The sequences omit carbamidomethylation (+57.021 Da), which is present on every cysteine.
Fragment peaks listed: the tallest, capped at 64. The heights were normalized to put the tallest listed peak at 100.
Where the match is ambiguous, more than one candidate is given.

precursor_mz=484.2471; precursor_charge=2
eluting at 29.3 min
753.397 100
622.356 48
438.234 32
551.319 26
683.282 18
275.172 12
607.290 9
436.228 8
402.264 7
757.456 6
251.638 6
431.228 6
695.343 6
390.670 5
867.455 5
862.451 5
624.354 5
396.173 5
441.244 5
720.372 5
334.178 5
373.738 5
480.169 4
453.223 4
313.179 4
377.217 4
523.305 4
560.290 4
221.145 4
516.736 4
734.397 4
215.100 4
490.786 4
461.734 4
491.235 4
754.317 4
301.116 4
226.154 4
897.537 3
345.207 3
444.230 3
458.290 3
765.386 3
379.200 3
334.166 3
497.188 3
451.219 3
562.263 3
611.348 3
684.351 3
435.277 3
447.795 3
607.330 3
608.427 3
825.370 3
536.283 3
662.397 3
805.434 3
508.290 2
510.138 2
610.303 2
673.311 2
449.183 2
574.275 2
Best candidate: DVMALYGAK (99%)
Molecular formula: C43H70N10O13S | Calculated monoisotopic mass: 966.4845 Da | Error: -5.0 ppm | Matched intensity: 49% | Backbone bonds with an ion: 5 of 8 | Source protein: Carboxypeptidase S1 (CCNA_03531, A0A0H3CDB9) | Position in protein: 496-504
Assigned peaks: 753.397 y(7); 622.356 y(6); 438.234 y(4); 551.319 y(5); 275.172 y(3); 334.178 LYG internal; 215.100 b(2)

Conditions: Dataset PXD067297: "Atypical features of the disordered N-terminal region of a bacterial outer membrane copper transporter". Sample organism: Caulobacter vibrioides NA1000. Conditions of this sample: strain: NA1000; medium: PYE. Proteins were proteolysed with trypsin. The instrument was timsTOF Pro.